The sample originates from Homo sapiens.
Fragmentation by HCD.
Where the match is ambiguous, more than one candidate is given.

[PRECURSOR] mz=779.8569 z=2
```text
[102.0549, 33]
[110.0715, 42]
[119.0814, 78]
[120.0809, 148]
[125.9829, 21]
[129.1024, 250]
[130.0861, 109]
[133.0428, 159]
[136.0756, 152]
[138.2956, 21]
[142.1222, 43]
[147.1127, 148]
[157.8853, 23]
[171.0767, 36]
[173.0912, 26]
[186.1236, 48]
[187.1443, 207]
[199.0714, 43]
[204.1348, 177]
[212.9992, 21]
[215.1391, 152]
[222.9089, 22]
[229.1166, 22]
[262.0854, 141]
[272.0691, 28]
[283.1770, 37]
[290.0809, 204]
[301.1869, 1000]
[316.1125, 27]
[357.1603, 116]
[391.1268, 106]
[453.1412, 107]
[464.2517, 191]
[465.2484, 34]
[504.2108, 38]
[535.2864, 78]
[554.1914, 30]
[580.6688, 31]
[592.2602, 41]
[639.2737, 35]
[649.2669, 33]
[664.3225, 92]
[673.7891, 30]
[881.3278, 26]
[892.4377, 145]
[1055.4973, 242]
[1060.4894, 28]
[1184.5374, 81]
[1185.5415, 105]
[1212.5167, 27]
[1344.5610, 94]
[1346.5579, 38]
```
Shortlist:
#1 ITC[Carbamidomethyl]EYLDEAYPGK 0.99
Molecular formula: C69H103N15O24S; Matched intensity: 84%; Bonds covered: 10 of 12; Species: Homo sapiens
What each peak is: 147.1127 y(1), 204.1348 y(2), 301.1869 y(3), 464.2517 y(4), 535.2864 y(5), 664.3225 y(6), 892.4377 y(8), 1055.4973 y(9), 1184.5374 y(10), 1344.5610 y(11), 215.1391 b(2), 504.2108 b(4), 129.1024 y(1)-H2O, 130.0861 y(1)-NH3, 186.1236 y(2)-H2O, 283.1770 y(3)-H2O, 357.1603 b(3)-H2O, 649.2669 b(5)-H2O, 187.1443 a(2), 229.1166 int. LD, 262.0854 int. TC[Carbamidomethyl], 272.0691 int. C[Carbamidomethyl]E-H2O, 290.0809 int. C[Carbamidomethyl]E, 316.1125 int. DEA, 391.1268 int. TC[Carbamidomethyl]E, 453.1412 int. C[Carbamidomethyl]EY, 554.1914 int. TC[Carbamidomethyl]EY, 102.0549 imm. E, 133.0428 imm. C(cam), 136.0756 imm. Y, 1185.5415 y(10) isotope